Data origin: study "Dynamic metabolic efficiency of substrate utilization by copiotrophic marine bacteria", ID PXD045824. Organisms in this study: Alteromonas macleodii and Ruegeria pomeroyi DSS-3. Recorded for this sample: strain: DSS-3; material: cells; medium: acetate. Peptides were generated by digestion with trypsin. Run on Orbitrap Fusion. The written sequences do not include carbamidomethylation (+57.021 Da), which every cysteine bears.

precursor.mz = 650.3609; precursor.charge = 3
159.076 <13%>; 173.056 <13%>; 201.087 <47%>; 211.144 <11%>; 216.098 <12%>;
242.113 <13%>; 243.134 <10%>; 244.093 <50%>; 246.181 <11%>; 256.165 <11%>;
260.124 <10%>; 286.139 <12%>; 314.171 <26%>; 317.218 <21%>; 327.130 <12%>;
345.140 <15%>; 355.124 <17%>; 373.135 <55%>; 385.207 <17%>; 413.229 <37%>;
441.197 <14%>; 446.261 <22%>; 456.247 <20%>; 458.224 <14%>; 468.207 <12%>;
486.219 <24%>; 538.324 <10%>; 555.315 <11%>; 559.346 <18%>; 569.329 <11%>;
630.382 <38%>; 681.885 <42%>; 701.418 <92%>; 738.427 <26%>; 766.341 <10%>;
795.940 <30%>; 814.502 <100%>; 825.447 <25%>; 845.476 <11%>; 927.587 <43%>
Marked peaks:
  159.08 b2
  242.11 b3-H2O
  260.12 b3
  413.23 y6^2
  538.32 int(PLIVD)
  681.89 y11^2
  738.43 y12^2
  795.94 y13^2
  825.45 y6
  845.48 y14^2
Top hit: TGTVDLPLIVDWPNRPR
How sure: 0.90
Chemical formula: C88H141N25O25
Mass error: +4.0 ppm
Explained intensity: 22%
Cleavages seen: 6 of 16
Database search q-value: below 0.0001
Observed mass: 1948.061 Da
Likely also present: GDAEILAAIEAVK (2+, m/z 650.36): b2 173.06, b3 244.09, y2 246.18, y3 317.22, b4 373.14, y4 446.26, b5 486.22, y5 559.35, y6 630.38, y7 701.42, y8 814.50, y9 927.59